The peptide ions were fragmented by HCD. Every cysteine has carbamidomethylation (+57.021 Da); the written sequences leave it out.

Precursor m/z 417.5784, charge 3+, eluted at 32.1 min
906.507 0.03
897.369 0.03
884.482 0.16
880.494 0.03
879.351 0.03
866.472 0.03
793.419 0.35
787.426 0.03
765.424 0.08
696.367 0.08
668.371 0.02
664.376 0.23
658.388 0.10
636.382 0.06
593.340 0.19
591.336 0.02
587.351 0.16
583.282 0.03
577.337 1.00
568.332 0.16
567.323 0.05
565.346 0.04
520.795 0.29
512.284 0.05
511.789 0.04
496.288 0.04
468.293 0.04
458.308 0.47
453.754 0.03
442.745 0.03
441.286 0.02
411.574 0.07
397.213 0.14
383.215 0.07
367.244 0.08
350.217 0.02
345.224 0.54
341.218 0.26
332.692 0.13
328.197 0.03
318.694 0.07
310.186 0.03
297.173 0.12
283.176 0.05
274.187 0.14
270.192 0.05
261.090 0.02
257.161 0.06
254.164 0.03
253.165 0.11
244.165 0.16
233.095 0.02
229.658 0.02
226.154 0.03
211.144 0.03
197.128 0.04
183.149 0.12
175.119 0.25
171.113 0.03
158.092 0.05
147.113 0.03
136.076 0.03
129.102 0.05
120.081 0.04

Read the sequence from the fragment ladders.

Precursor at m/z 417.5784 and 3+, hence neutral mass 1249.713 Da.

We read the y series from the C-terminus, starting from water plus a proton (19.018):
y1 175.119: +156.101 = R
y2 274.187: +99.068 = V
y3 345.224: +71.037 = A
y4 458.308: +113.084 = L/I
y5 587.351: +129.043 = E
y6 658.388: +71.037 = A
y7 787.426: +129.038 = E
y8 884.482: +97.056 = P
From the last y ion to the whole peptide (MH+): 366.24 = a gap (residues unknown)

b ladder from the N-terminus, baseline proton = 1.007:
b2 211.144: +210.137 = a gap that fits L/I + P (order open)
b3 367.244: +156.100 = R
b5 593.340: +226.096 = a gap that fits E + P (order open)
b6 664.376: +71.036 = A
b7 793.419: +129.043 = E
b8 906.507: +113.088 = L/I
Last b -> MH+ - H2O (whole peptide): 326.20 = a gap (residues unknown)

Result: [210.137 Da]RPEAELAVR, incomplete where a mass is shown. L is written for L/I.

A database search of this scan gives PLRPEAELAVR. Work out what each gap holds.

PL weighs 210.137, for the gap of 210.137.
Whole peptide: calculated 1249.714 Da, measured 1249.713.

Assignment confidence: 0.99
Explained peaks: y10++ 577.337; y3+ 345.224; y4+ 458.308; b7+ 793.419; y9++ 520.795; y1+ 175.119; b6+ 664.376; b5+ 593.340; y8+ 884.482; y10-H2O++ 568.332; y5+ 587.351; b7++ 397.213; y2+ 274.187; b6++ 332.692; a2+ 183.149; b5++ 297.173; y6+ 658.388; a7+ 765.424; b3+ 367.244; prec-H2O+++ 411.574; a6+ 636.382; y2-NH3+ 257.161; int(LR) 270.192; y9-NH3++ 512.284; y1-NH3+ 158.092; int(LRPE) 496.288; a5+ 565.346; y9-H2O++ 511.789; int(AV) 171.113; y3-NH3+ 328.197; b8++ 453.754; y8++ 442.745; b8+ 906.507; y7+ 787.426; b2+ 211.144; y8-H2O+ 866.472; b3-NH3+ 350.217; y4++ 229.658; y4-NH3+ 441.286